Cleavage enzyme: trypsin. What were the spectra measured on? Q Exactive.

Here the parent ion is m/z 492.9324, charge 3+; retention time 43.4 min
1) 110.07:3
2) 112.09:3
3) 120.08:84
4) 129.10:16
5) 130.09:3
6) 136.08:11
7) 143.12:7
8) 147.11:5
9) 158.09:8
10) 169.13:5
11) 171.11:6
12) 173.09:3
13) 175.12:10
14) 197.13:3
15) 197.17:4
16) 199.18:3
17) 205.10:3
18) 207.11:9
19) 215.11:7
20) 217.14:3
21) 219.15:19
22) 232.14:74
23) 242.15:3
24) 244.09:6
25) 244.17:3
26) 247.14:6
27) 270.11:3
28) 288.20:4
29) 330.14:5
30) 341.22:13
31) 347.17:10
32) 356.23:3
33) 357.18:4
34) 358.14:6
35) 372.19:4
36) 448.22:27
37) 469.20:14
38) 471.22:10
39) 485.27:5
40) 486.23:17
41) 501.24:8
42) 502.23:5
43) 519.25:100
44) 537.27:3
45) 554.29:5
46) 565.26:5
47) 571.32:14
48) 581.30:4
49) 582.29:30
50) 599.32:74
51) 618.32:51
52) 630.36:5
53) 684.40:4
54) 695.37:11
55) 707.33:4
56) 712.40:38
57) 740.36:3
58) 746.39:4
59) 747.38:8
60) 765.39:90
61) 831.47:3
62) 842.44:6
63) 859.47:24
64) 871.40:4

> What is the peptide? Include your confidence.
#1 KNENLIFVATDGR	high, 99%

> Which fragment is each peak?
519.25 is y5; 765.39 is y7; 120.08 is F immonium; 599.32 is b5; 232.14 is y2; 618.32 is y6; 712.40 is b6; 582.29 is b5-NH3; 448.22 is y4; 859.47 is b7; 219.15 is internal-FV-CO; 486.23 is b4; 571.32 is a5; 469.20 is b4-NH3; 341.22 is internal-NLI; 695.37 is b6-NH3; 347.17 is y3; 175.12 is y1; 471.22 is internal-NENL; 747.38 is y7-H2O; 158.09 is y1-NH3; 501.24 is y5-H2O; 215.11 is y2-NH3; 143.12 is internal-VA-CO; 842.44 is b7-NH3; 247.14 is internal-FV; 358.14 is internal-NEN; 171.11 is internal-VA; 244.09 is internal-NE; 502.23 is y5-NH3; 330.14 is y3-NH3; 684.40 is a6; 581.30 is b5-H2O; 357.18 is internal-ENL; 372.19 is b3; 112.09 is R-NH3 immonium; 831.47 is a7; 173.09 is internal-AT

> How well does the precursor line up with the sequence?
Using the theoretical m/z of 492.9317, one obtains an error of +1.4 ppm.